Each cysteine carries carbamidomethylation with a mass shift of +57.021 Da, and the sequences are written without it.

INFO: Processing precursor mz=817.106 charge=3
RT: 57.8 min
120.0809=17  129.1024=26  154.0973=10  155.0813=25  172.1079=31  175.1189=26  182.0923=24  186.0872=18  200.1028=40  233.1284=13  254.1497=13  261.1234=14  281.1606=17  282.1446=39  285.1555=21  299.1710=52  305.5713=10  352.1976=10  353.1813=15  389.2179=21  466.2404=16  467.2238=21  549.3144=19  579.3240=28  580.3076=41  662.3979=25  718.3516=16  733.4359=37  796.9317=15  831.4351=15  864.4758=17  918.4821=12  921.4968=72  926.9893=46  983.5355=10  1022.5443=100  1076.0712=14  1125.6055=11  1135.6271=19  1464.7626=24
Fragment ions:
| m/z | ion |
|---|---|
| 120.0809 | F immonium |
| 172.1079 | a2 |
| 175.1189 | y1 |
| 182.0923 | b2-H2O |
| 186.0872 | int. AN |
| 200.1028 | b2 |
| 233.1284 | int. PY-CO |
| 261.1234 | int. PY |
| 281.1606 | b3-H2O |
| 282.1446 | b3-NH3 |
| 285.1555 | int. VAN |
| 299.1710 | b3 |
| 352.1976 | b4-H2O |
| 353.1813 | b4-NH3 |
| 389.2179 | int. PYK |
| 466.2404 | b5-H2O |
| 467.2238 | b5-NH3 |
| 549.3144 | y4 |
| 579.3240 | b6-H2O |
| 580.3076 | b6-NH3 |
| 662.3979 | y5 |
| 733.4359 | y6 |
| 796.9317 | y15++ |
| 864.4758 | y7 |
| 918.4821 | y17-NH3++ |
| 921.4968 | y8 |
| 926.9893 | y17++ |
| 983.5355 | y18++ |
| 1022.5443 | y9 |
| 1076.0712 | y20++ |
| 1125.6055 | y21++ |
| 1135.6271 | y10 |
| 1464.7626 | y14 |
Rank 1: QAVANLPYKGGNTLTGMALNFIR
Match probability: 99%
Elemental formula: C109H177N31O31S; Calculated monoisotopic mass: 2448.2947 Da; Bond coverage: 14 of 22; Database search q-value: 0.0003; Measured neutral mass: 2448.296 Da; Termini: one end was not made by the enzyme

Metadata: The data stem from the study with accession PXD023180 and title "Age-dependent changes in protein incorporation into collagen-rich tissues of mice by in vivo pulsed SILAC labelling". This sample is of Mus musculus origin. Experimental condition: treatment: pulsed SILAC heavy lysine diet. The proteins had been digested by trypsin. The spectra were recorded with HCD fragmentation.